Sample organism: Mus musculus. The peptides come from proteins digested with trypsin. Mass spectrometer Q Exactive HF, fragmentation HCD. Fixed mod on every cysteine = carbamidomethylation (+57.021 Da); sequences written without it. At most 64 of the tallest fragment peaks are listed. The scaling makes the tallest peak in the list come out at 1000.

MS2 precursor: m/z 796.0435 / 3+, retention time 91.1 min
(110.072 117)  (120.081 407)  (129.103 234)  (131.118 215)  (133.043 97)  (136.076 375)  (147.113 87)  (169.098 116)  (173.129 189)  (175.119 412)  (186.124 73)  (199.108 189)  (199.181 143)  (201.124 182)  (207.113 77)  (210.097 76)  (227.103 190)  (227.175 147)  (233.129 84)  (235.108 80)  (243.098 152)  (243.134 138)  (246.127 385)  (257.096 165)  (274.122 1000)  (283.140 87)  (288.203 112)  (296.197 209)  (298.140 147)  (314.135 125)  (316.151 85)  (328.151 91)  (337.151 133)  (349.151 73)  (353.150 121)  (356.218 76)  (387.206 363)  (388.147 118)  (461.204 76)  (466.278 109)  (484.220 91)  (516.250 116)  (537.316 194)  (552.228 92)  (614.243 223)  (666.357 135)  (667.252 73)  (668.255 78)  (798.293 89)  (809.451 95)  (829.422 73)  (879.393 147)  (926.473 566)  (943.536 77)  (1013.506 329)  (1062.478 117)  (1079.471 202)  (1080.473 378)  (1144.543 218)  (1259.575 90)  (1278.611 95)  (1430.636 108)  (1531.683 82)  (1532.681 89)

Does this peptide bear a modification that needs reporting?
Negative.

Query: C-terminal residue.
R (arginine).

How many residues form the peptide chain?
Length: 20 residues.

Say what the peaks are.
- 175.12: y1 +R
- 466.28: y3 +YK
- 537.32: y4 +A
- 666.36: y5 +E
- 829.42: y6 +Y
- 926.47: y7 +P
- 1144.54: y9 +MS
- 1259.58: y10 +D
- 1430.64: y12 +GN
- 1531.68: y13 +T
- 879.39: y15 2+ +PE
- 274.12: b2 +IC
- 387.21: b3 +I
- 1013.51: b9
- 246.13: a2
- 199.11: EP-CO internal
- 199.18: IL-CO internal
- 227.10: EP internal
- 227.18: IL internal
- 243.13: LE internal
- 328.15: PET internal
- 356.22: ILE internal
- 388.15: TGND internal
- 461.20: PYEA internal
- 516.25: CILE internal
- 614.24: PETGND internal
- 133.04: Imm-C(cam)
- 136.08: Imm-Y
- 1532.68: y13 isotope

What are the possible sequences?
{"ICILEPETGNDMSPYEAYKR": "99%"}
Apparently also in the isolation window: FSGGYPALMDCMNK/2 at m/z 795.84, with y1 147.11, b2 235.11, b4 349.15, y4 552.23, y5 667.25, y6 798.29, y9 1079.47